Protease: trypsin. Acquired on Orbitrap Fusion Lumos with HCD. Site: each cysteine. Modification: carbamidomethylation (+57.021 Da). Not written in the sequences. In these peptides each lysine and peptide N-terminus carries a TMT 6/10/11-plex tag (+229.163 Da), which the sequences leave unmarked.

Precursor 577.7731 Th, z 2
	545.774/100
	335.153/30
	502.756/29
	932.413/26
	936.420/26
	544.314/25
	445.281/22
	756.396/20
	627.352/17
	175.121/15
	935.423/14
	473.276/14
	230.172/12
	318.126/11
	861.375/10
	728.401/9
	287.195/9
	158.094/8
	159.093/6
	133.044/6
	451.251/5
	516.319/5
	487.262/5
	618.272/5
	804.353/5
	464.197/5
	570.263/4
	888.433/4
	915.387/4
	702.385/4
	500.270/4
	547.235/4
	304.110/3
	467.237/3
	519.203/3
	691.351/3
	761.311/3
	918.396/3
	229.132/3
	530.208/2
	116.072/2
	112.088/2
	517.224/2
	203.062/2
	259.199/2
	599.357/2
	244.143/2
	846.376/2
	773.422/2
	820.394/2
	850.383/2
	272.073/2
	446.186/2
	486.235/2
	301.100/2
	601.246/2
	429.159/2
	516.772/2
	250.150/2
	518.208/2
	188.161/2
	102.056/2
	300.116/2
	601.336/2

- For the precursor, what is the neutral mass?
  1153.532 Da, calculated as (m/z − 1.00728) × 2.

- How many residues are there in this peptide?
  It has 7 residues.

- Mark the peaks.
  545.774: precursor-CH4SO++, 335.153: y2, 544.314: b3, 445.281: a2, 756.396: b5-CH4SO, 627.352: b4-CH4SO, 175.121: y1, 473.276: b2, 230.172: whole tag, 318.126: y2-NH3, 287.195: b1, 158.094: y1-NH3, 159.093: Imm-W, 133.044: Imm-C(cam), 516.319: a3, 618.272: y5-CH4SO, 804.353: y6-CH4SO, 464.197: y3, 547.235: y4-CH4SO, 691.351: b4, 112.088: Imm-R-NH3, 259.199: a1, 820.394: b5, 446.186: y3-H2O, 102.056: Imm-E

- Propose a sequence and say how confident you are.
  GWAM(ox)ECR
Probability: 99%

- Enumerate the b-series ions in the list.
  b1, b2, b3, b4 and b5.

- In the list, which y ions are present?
  y1, y2 and y3.

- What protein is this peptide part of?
  Biotin carboxylase (Dhaf_3507, B8FQ64), residues 332 to 338.

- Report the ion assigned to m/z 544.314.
  You are looking at b3 at m/z 544.314, which corresponds to the first 3 residues (GWA), charge 1+.